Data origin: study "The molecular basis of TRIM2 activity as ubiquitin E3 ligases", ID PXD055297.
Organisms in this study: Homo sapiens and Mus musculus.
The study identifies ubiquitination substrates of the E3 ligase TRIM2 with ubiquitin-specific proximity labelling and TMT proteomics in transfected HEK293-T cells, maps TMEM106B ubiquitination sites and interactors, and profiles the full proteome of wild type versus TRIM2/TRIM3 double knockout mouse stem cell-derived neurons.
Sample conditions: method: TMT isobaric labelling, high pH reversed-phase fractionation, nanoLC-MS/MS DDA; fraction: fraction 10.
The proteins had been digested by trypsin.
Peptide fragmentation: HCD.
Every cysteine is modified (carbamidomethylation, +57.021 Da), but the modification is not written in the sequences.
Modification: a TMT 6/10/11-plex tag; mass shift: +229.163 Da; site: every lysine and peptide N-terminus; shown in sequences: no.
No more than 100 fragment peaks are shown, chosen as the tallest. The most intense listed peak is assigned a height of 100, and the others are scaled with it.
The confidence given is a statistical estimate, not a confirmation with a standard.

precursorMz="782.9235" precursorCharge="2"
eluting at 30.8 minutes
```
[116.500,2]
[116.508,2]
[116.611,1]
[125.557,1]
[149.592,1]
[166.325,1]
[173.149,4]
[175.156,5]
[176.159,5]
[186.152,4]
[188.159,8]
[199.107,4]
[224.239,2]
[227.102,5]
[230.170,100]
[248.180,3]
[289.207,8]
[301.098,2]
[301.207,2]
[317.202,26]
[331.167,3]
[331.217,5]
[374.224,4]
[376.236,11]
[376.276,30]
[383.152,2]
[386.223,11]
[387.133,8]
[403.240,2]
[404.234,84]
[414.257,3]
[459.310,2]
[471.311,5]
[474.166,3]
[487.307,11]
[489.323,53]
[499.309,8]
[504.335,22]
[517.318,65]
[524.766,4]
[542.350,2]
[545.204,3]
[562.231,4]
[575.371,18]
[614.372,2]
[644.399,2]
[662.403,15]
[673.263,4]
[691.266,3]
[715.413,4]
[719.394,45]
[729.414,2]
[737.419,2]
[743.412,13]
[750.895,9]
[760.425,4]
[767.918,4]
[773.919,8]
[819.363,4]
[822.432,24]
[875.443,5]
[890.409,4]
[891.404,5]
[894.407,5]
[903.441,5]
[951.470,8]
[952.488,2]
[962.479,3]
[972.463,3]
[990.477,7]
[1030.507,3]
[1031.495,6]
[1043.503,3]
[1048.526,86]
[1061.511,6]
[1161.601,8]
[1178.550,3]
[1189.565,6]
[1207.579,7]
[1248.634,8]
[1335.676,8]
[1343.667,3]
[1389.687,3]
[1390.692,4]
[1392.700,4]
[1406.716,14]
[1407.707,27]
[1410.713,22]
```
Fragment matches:
* 376.276 = y1 +K
* 504.335 = y2 +Q
* 575.371 = y3 +A
* 662.403 = y4 +S
* 822.432 = y5 +C
* 951.470 = y6 +E
* 1048.526 = y7 +P
* 524.766 = y7²⁺
* 1161.601 = y8 +L
* 1248.634 = y9 +S
* 317.202 = b1 +S
* 404.234 = b2 +S
* 517.318 = b3 +L
* 614.372 = b4 +P
* 743.412 = b5 +E
* 903.441 = b6 +C
* 990.477 = b7 +S
* 1061.511 = b8 +A
* 1189.565 = b9 +Q
* 487.307 = y2-NH3
* 644.399 = y4-H2O
* 1030.507 = y7-H2O
* 1031.495 = y7-NH3
* 386.223 = b2-H2O
* 499.309 = b3-H2O
* 972.463 = b7-H2O
* 1043.503 = b8-H2O
* 289.207 = a1
* 376.236 = a2
* 489.323 = a3
* 715.413 = a5
* 875.443 = a6
* 962.479 = a7
* 773.919 = parent-H2O²⁺
* 199.107 = PE-CO internal
* 227.102 = PE internal
* 387.133 = PEC internal
* 474.166 = PECS internal
* 545.204 = PECSA internal
* 673.263 = PECSAQ internal
* 230.170 = cleaved tag
Candidate: SSLPECSAQK
ID confidence: very high, 99%
Modified residues: only the fixed ones | Theoretical neutral mass: 1563.8332 Da | Intensity explained: 73% | Bond coverage: 9 of 9 | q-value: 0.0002 | Organism: Mus musculus | Order not shown by the fragments: none